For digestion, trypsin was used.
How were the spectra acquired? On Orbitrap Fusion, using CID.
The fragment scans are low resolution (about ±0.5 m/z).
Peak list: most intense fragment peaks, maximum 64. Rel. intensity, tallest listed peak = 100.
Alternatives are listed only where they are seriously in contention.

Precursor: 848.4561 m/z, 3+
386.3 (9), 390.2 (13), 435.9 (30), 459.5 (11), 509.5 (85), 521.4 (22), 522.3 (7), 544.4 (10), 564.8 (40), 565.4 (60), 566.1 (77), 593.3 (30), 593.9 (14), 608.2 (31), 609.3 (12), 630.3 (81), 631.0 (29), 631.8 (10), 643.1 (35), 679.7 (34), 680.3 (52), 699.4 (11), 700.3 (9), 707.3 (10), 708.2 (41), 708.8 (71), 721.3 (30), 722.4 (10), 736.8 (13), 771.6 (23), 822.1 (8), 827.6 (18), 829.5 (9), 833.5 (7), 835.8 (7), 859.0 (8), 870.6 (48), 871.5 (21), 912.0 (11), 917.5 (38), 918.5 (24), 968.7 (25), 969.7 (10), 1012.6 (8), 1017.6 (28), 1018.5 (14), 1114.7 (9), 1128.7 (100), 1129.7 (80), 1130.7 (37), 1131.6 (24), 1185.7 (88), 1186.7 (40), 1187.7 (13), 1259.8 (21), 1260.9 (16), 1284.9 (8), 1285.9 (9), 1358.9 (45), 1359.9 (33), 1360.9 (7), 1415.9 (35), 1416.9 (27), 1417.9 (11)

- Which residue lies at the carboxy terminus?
  R, arginine.

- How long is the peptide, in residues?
  It has 22 residues.

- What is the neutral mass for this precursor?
  Multiplying (m/z − 1.00728) by 3 gives a neutral mass of 2542.346 Da.

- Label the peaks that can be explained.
  521.4 -> y5, 608.2 -> y6, 721.3 -> y7, 917.5 -> y9, 1128.7 -> y11, 564.8 -> y11++, 1185.7 -> y12, 593.3 -> y12++, 1284.9 -> y13, 643.1 -> y13++, 707.3 -> y14++, 544.4 -> b3, 771.6 -> b5, 870.6 -> b6, 1017.6 -> b7, 1259.8 -> b9, 1358.9 -> b10, 1415.9 -> b11, 708.8 -> b11++, 912.0 -> b15++, 968.7 -> b16++, 459.5 -> a2 or y9++, 522.3 -> y5 isotope, 609.3 -> y6 isotope, 722.4 -> y7 isotope, 871.5 -> b6 isotope, 918.5 -> y9 isotope, 1018.5 -> b7 isotope, 1129.7 -> y11 isotope, 1186.7 -> y12 isotope, 1260.9 -> b9 isotope, 1359.9 -> b10 isotope, 1416.9 -> b11 isotope

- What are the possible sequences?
  [TMT6plex]-EQGVQVFIEVGPNPVLSGM[Oxidation]AAR (confidence 99%)

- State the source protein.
  Narbonolide/10-deoxymethynolide synthase PikA1 (PAPYR_8948, A0ABQ8U9J5), residues 10102 to 10123.